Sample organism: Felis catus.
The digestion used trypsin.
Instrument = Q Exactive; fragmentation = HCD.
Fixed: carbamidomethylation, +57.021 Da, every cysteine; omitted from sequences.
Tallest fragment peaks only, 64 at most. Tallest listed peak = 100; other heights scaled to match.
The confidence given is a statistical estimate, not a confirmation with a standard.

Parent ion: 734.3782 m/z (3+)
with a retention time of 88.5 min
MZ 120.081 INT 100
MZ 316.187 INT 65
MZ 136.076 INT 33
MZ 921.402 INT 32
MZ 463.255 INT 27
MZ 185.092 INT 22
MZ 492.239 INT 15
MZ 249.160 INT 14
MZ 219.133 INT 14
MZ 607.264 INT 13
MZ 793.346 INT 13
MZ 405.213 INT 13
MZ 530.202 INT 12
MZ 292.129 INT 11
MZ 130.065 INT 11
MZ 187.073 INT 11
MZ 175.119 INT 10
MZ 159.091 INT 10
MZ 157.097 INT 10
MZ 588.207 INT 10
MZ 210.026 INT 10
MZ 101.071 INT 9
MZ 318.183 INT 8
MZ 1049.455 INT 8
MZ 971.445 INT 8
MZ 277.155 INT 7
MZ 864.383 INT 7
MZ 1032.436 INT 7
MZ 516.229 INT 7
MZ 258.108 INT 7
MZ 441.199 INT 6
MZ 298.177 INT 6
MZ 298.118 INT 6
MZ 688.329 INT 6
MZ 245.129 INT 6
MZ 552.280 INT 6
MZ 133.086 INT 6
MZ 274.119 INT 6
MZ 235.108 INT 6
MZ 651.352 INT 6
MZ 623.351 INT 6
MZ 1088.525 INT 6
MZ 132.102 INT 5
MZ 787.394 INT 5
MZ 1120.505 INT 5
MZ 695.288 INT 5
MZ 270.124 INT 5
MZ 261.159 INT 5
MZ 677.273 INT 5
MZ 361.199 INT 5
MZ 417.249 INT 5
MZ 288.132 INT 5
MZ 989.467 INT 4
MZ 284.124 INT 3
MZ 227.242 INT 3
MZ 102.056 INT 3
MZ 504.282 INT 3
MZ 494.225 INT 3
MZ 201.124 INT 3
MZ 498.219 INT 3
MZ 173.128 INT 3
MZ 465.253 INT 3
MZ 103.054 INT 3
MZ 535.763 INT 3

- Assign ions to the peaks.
  120.081 → imm(F)
316.187 → y3
136.076 → imm(Y)
463.255 → y4
185.092 → int PS
249.160 → a2
219.133 → y2
405.213 → b3
292.129 → int YQ
157.097 → int PS-CO
101.071 → imm(Q)
318.183 → int GFL
971.445 → b9-H2O
277.155 → b2
441.199 → int PEVD
298.177 → y3-H2O
688.329 → b6
245.129 → int FP
235.108 → int FS
1088.525 → b10
132.102 → y1
787.394 → b7
261.159 → int FL
417.249 → int GFLV
284.124 → int GPE
102.056 → imm(E)
201.124 → y2-H2O

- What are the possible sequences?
  IYQGPEVDSVFSGFLVFPSI (very strong)

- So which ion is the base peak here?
  The identity of the m/z 120.081 peak is imm(F): the immonium ion of phenylalanine.